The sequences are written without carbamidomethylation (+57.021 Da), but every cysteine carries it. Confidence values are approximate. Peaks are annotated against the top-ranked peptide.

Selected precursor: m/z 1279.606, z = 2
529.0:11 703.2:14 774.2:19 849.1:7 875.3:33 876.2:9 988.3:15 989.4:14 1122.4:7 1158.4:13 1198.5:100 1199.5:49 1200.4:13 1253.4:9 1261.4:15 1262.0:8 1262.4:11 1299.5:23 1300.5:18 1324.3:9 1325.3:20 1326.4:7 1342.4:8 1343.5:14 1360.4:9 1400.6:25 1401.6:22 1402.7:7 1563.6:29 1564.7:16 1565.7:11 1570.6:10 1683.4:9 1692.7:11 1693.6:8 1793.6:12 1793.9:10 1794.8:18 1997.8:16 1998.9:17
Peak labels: [(703.2, "y7"), (774.2, "y8 +A"), (875.3, "y9 +T"), (988.3, "y10 +L"), (1198.5, "y12 +PI"), (1299.5, "y13 +T"), (1400.6, "y14 +T"), (1563.6, "y15 +Y"), (1692.7, "y16 +E"), (1793.6, "y17 +T"), (1997.8, "y19 +GF"), (1158.4, "b10"), (1360.4, "b12 +TT"), (1570.6, "b14 +PI"), (849.1, "b8-NH3"), (1342.4, "b12-H2O"), (1343.5, "b12-NH3"), (876.2, "y9 13C"), (1199.5, "y12 13C"), (1300.5, "y13 13C"), (1401.6, "y14 13C"), (1564.7, "y15 13C"), (1693.6, "y16 13C"), (1998.9, "y19 13C")]
Proposed sequence: EMSNVGFTEYTTPILTASSPEGAR
Estimated probability: 0.99
Close rivals: -
PTMs: none
Chemical formula: C110H172N28O40S
Share of listed intensity explained: 74%
Backbone bonds with an ion: 11 of 23
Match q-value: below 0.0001
Stretches of unproven order: E1-V5, G6-F7, P13-I14, S18-R24

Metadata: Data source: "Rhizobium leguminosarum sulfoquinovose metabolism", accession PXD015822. The origin of the sample is Rhizobium cf. leguminosarum. Sample conditions: material: whole cell lysate; treatment: sulfoquinovose. The peptides result from digestion with trypsin. MS/MS on LTQ Orbitrap Elite, fragmentation by CID. Fragments were measured at unit resolution, so match them within 0.5 m/z.